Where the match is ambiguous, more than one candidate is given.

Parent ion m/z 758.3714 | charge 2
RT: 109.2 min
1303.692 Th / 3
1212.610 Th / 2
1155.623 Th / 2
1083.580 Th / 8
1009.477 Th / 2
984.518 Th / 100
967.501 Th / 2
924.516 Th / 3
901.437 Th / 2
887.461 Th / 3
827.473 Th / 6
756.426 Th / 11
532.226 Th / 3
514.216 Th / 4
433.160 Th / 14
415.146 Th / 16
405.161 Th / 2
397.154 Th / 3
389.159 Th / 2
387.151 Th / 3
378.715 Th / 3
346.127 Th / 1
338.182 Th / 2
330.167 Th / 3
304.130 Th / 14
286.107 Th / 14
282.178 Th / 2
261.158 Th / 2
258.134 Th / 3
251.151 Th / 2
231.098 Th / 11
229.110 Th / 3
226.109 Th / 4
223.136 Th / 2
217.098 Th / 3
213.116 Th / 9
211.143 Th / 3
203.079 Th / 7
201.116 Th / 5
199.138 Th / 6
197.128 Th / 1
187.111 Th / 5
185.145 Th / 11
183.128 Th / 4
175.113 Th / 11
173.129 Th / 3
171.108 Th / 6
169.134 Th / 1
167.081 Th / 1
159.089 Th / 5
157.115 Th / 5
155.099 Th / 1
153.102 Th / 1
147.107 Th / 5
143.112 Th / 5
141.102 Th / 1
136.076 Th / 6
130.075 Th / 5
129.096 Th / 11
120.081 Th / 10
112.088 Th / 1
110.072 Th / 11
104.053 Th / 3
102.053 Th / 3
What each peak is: 756.43 = y6, 378.72 = y6(2+), 887.46 = y7, 984.52 = y8, 1083.58 = y9, 1212.61 = y10, 433.16 = b4, 532.23 = b5, 967.50 = y8-NH3, 286.11 = b3-H2O, 415.15 = b4-H2O, 514.22 = b5-H2O, 405.16 = a4, 169.13 = int. VP-CO, 197.13 = int. VP, 211.14 = int. PL, 231.10 = int. TE, 330.17 = int. TEV, 102.05 = imm E, 104.05 = imm M, 112.09 = imm R-NH3
Proposed peptides:
1) SDTEVPMPLLEER | 0.90
Chemical formula: C64H106N16O24S; Monoisotopic mass: 1514.7287 Da; Bond coverage: 5 of 12; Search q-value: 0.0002; From protein: Queuosine 5'-phosphate N-glycosylase/hydrolase (QNG1, E1C455); Protein's organism: Gallus gallus; Observed mass: 1514.728 Da

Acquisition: Source species: Gallus gallus. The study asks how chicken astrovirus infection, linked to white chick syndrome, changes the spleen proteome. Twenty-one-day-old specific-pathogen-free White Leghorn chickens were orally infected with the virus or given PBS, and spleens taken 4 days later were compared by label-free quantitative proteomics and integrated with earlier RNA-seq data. Recorded for this sample: strain: specific-pathogen-free White Leghorn; material: spleen; time: 4 days post-infection. Digestion of the proteins employed trypsin. Spectra from Q Exactive.